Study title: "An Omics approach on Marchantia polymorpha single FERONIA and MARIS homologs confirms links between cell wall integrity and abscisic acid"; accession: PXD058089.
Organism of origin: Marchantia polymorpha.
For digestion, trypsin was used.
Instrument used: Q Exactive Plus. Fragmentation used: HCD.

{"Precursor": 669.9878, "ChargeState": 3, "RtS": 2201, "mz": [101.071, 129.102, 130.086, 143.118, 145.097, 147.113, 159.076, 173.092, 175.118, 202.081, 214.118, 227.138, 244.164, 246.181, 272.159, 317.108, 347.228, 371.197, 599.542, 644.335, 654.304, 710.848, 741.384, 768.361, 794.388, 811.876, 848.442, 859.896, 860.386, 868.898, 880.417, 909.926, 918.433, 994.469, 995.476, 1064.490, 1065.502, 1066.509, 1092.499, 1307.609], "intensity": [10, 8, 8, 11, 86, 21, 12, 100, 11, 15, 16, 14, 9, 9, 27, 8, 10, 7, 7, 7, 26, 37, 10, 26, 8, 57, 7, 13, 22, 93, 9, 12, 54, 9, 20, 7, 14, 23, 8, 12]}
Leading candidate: TAVNSDLSQEDERSETVK 0.99
Molecular formula: C80H134N24O36
Calculated mass: 2006.9393 Da
Intensity explained: 79%
Measured neutral mass: 2006.942 Da
Residues whose order the peaks leave open: T1-A2, S8-D11, E12-E15
Fragment ions:
101.071,imm(Q)
129.102,y1-H2O+
130.086,y1-NH3+
145.097,a2+
147.113,y1+
173.092,b2+
202.081,int(NS)
214.118,int(VN)
244.164,a3+
246.181,y2+
272.159,b3+
317.108,int(NSD)
347.228,y3+
654.304,y11++
710.848,y12++
768.361,y13++
811.876,y14++
848.442,y7+
859.896,y15-H2O++
860.386,y15-NH3++
868.898,y15++
909.926,y16-NH3++
918.433,y16++
1307.609,y11+